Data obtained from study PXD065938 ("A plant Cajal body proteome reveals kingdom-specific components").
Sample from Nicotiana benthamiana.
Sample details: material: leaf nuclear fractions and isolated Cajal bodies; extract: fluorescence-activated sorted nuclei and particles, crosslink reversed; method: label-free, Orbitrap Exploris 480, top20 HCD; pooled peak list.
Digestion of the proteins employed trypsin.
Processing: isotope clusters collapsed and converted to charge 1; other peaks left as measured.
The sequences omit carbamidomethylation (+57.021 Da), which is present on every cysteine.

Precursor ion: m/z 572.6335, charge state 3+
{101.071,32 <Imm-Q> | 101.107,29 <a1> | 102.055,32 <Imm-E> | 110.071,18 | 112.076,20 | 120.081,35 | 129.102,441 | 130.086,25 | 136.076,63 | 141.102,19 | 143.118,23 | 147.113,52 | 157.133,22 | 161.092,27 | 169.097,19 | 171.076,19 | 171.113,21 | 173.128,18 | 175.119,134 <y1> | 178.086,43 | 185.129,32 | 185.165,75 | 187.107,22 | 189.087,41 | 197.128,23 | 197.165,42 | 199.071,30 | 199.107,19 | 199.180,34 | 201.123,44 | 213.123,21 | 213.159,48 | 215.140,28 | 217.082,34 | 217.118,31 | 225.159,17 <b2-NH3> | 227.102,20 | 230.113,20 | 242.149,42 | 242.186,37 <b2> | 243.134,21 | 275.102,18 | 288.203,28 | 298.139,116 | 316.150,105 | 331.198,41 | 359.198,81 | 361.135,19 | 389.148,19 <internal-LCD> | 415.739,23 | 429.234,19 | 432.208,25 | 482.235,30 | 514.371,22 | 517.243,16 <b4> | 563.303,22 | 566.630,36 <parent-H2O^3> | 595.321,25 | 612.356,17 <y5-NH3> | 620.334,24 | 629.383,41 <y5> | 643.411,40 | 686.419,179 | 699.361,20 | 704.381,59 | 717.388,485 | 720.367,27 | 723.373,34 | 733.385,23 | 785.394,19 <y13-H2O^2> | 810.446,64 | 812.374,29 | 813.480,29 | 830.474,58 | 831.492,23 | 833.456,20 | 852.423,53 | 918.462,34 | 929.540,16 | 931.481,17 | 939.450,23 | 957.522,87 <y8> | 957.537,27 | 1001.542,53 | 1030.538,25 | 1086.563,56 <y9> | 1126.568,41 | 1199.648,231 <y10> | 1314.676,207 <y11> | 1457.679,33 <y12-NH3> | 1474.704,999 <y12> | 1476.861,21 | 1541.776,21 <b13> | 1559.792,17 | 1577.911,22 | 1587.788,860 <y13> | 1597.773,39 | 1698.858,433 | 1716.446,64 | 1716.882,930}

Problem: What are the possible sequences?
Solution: KLCDIEAQENALRR - 0.99

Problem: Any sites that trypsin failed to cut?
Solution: The peptide has 2, after K1 and R13.

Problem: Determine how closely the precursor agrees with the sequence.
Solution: m/z calculated: 572.6334. Resulting error: +0.1 ppm.